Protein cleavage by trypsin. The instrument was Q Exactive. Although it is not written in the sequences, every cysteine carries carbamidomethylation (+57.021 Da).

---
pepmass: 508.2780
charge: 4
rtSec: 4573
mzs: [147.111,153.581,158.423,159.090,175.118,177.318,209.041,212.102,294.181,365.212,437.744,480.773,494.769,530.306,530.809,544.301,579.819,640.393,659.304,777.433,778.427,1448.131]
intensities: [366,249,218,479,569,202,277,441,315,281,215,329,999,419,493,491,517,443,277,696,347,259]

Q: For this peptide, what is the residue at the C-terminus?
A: Lysine, symbol K.

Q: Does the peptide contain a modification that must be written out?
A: Negative.

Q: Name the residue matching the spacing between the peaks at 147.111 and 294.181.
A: They sit 147.070 apart, and that matches phenylalanine (F) (residue mass 147.068).

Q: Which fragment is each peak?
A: y1 = 147.111; y2 = 294.181; y3 = 365.212; b6 = 777.433; b7^2+ = 437.744; b8^2+ = 494.769; b9^2+ = 544.301; b10^2+ = 579.819; internal PN = 212.102

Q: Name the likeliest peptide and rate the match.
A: RLELQHPNVAFFNVAFK
ID confidence: confident, 99%
Also possible: -